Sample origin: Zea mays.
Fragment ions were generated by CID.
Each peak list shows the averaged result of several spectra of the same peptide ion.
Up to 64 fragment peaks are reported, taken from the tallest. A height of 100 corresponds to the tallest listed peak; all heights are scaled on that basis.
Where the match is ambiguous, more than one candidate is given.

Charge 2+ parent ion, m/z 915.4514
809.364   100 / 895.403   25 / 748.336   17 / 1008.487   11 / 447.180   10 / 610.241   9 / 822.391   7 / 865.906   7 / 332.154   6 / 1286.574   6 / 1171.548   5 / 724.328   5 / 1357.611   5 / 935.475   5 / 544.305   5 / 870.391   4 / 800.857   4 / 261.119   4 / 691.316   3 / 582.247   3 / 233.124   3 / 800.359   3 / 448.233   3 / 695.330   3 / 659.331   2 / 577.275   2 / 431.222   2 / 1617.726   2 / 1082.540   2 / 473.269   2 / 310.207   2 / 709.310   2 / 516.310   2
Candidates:
1. VLPYADYIFGNETEAK: 0.99
Formula: C85H124N18O27
Calculated monoisotopic mass: 1828.8883 Da
Share of listed intensity explained: 93%
Cleavages seen: 12 of 15
Peak labels:
809.364   100 y14++ / 895.403   25 y8+ / 748.336   17 y7+ / 1008.487   11 y9+ / 447.180   10 int PYAD / 610.241   9 int PYADY / 822.391   7 b7+ / 865.906   7 y15++ / 332.154   6 int PYA / 1286.574   6 y11+ / 1171.548   5 y10+ / 724.328   5 ? / 1357.611   5 y12+ / 935.475   5 b8+ / 544.305   5 b5+ / 870.391   4 ? / 800.857   4 y14-NH3++ / 261.119   4 int PY / 691.316   3 y6+ / 582.247   3 ? / 233.124   3 int PY-CO / 800.359   3 y14-H2O++ / 448.233   3 y4+ / 695.330   3 ? / 659.331   2 b6+ / 577.275   2 y5+ / 431.222   2 ? / 1617.726   2 y14+ / 1082.540   2 b9+ / 473.269   2 b4+ / 310.207   2 b3+ / 709.310   2 ? / 516.310   2 a5+